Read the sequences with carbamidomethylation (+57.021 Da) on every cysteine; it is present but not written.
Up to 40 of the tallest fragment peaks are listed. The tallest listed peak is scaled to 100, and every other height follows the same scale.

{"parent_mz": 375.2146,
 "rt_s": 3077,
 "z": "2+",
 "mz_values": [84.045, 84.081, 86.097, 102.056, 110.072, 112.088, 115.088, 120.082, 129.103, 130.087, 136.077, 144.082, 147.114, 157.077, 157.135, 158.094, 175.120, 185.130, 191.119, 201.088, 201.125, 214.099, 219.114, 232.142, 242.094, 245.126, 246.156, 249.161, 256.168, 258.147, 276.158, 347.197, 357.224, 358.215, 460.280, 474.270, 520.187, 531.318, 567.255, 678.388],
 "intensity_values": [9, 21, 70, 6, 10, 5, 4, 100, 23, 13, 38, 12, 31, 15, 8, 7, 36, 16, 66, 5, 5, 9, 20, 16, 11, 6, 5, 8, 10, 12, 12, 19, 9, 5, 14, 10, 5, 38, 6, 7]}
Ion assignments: [(147.11, "y1"), (276.16, "y2"), (347.20, "y3"), (460.28, "y4"), (531.32, "y5"), (678.39, "y6"), (219.11, "b2"), (474.27, "b5"), (129.10, "y1-H2O"), (130.09, "y1-NH3"), (258.15, "y2-H2O"), (191.12, "a2"), (157.14, "int(AL-CO)"), (185.13, "int(AL)"), (201.09, "int(AE)"), (256.17, "int(ALA)"), (84.05, "immonium E-H2O"), (84.08, "immonium K-NH3"), (86.10, "immonium L/I"), (102.06, "immonium E"), (120.08, "immonium F")]
Candidates:
  AFALAEK - 99%
Elemental formula: C35H56N8O10; Calculated monoisotopic mass: 748.4119 Da; Matched intensity: 71%; Cleavages seen: 6 of 6; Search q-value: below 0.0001

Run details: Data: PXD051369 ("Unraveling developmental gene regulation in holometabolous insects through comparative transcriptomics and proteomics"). organism=Bombyx mori. Conditions of this sample: material: whole animal; time: egg, freshly laid (white); stage: egg. The sample was digested using trypsin. Precursors were fragmented using HCD; instrument: Orbitrap Exploris 480.